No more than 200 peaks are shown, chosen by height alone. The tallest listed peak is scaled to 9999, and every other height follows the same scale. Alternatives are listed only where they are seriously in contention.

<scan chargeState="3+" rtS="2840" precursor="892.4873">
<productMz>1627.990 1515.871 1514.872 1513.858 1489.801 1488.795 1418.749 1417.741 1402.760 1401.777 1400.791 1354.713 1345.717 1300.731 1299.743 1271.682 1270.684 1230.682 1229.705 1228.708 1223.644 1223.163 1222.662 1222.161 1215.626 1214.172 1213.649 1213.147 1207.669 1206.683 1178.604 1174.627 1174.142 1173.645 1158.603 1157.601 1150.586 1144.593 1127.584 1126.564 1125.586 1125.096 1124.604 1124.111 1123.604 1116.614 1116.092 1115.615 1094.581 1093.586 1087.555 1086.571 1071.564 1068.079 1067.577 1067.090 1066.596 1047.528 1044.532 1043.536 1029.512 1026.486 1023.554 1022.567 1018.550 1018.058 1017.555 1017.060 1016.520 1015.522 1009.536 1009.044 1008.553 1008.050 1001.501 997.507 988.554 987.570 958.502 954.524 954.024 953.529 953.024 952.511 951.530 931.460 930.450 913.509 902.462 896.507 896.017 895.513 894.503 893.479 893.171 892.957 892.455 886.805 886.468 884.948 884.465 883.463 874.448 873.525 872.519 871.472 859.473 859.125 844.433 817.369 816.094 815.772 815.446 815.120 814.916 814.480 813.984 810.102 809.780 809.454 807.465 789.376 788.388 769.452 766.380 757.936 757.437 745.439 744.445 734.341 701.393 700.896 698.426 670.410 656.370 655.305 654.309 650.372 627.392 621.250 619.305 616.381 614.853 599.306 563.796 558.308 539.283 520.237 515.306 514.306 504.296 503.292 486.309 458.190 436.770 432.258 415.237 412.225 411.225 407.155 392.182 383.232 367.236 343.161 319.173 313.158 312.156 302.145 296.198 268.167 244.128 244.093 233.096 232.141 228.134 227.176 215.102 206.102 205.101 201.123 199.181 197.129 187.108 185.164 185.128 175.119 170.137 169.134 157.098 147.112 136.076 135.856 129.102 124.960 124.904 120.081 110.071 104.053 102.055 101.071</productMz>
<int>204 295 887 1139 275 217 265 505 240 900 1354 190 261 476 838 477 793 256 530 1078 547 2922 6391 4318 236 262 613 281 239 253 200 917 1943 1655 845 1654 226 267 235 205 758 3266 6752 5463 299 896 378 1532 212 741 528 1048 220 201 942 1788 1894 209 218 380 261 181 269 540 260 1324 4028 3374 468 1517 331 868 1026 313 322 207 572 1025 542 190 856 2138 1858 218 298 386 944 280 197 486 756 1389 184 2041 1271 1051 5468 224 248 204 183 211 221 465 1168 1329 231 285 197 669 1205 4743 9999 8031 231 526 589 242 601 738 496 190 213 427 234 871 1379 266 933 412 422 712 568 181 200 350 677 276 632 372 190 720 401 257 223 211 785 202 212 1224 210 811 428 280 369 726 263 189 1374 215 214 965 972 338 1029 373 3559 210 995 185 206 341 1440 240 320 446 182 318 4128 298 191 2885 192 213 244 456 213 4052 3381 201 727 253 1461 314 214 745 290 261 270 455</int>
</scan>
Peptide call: TMPVDVQDYILTALQDKQLAISGR (0.90)
Modified residues: none
Molecular formula: C117H195N31O38S
Calculated mass: 2674.4000 Da
Explained intensity: 55%
Bond coverage: 22 of 23
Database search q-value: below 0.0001
Protein's organism: Methanococcus maripaludis
Observed mass: 2674.440 Da
Order taken from the database: T1-M2
Ion assignments:
y20^2+ isotope	1124.604
y22^2+ isotope	1222.662
y20^2+	1124.111
y22^2+	1222.161
a2	205.101
PV-CO internal	169.134
y18^2+ isotope	1017.555
PVD internal	312.156
y18^2+	1017.060
y20^2+ 2nd isotope	1125.096
y22^2+ 2nd isotope	1223.163
PV internal	197.129
y17^2+ isotope	953.529
y21^2+ isotope	1174.142
y19^2+	1066.596
y17^2+	953.024
y19^2+ isotope	1067.090
y21^2+	1173.645
y10	1115.615
b2	233.096
y16^2+	895.513
y14^2+	757.437
PVDV internal	411.225
y13	1400.791
y18^2+ 2nd isotope	1018.058
y8	872.519
y14	1513.858
y11	1228.708
y3	319.173
y18-NH3^2+	1008.553
y9	987.570
y7	744.445
y10 isotope	1116.614
y14 isotope	1514.872
y14^2+ isotope	757.936
y17^2+ 2nd isotope	954.024
y12	1299.743
y5	503.292
PVDVQ internal	539.283
y16^2+ isotope	896.017
imm. Y	136.076
y4	432.258
y6	616.381
y13^2+	700.896
PVDVQD internal	654.309
b22-H2O^2+	1213.649
y15^2+	813.984
y11 isotope	1229.705
y15^2+ isotope	814.480
y8 isotope	873.525
y1	175.119
imm. Q	101.071
IL internal	227.176
y13^2+ isotope	701.393
y11^2+	614.853
PVD internal isotope	313.158
y8^2+	436.770
QD internal	244.093
DVQ internal	343.161
VQ internal	228.134
a2 isotope	206.102
y18-H2O^2+	1008.050
IS internal	201.123
y14 2nd isotope	1515.871
y22-H2O^2+	1213.147
DVQD internal	458.190
y12^2+	650.372
y4-NH3	415.237
imm. M	104.053
precursor-H2O^3+	886.468
AL internal	185.128
y2	232.141
precursor-H2O^3+ isotope	886.805
QDY internal	407.155
DYI internal	392.182
PV-CO internal isotope	170.137
y10^2+	558.308
y5 isotope	504.296
y3-NH3	302.145
DK internal	244.128
VD-CO internal	187.108
IL-CO internal	199.181
y17^2+ 3rd isotope	954.524
PVDV internal isotope	412.225
VD internal	215.102

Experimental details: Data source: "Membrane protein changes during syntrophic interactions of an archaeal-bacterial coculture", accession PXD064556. The study's record names Nitratidesulfovibrio vulgaris str. Hildenborough and Methanococcus maripaludis S2. Conditions of this sample: treatment: monoculture; material: whole cells; medium: CCMA medium, anaerobic, 37 °C; time: stationary phase. The proteins had been digested by trypsin. Fragment spectra were generated by HCD and measured on Orbitrap Exploris 480.